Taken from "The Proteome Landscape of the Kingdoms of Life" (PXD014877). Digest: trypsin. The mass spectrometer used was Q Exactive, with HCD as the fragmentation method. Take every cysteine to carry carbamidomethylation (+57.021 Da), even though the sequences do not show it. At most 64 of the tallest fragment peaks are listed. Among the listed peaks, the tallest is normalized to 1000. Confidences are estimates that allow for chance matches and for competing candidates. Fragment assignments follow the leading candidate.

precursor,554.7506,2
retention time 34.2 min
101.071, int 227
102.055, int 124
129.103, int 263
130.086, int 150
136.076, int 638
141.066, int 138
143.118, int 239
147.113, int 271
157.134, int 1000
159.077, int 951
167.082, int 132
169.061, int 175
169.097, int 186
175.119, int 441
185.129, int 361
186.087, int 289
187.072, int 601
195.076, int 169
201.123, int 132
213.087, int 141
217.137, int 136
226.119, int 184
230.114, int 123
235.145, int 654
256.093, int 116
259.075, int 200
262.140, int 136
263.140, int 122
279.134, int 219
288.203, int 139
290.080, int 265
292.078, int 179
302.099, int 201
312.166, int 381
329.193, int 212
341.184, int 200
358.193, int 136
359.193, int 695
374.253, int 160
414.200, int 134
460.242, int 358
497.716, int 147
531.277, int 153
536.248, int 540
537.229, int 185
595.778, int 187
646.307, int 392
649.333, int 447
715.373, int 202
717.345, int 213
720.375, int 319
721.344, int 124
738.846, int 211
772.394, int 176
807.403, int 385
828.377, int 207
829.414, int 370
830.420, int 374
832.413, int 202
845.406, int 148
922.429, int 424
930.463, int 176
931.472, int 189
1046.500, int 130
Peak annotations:
147.113	y1 +K
536.248	y4 +CQT
649.333	y5 +I
720.375	y6 +A
807.403	y7 +S
922.429	y8 +D
187.072	b2 +DA
302.099	b3 +D
129.103	y1-H2O
130.086	y1-NH3
359.193	y3-NH3
169.061	b2-H2O
159.077	a2
101.071	immonium Q
First choice: DADSAICQTK - very high, 99%
Modified residues: only the fixed ones
Formula: C43H73N13O19S
Theoretical neutral mass: 1107.4866 Da
Bond coverage: 6 of 9
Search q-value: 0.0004
Neutral mass: 1107.487 Da
Residues whose order the peaks leave open: D1-A2, C7-T9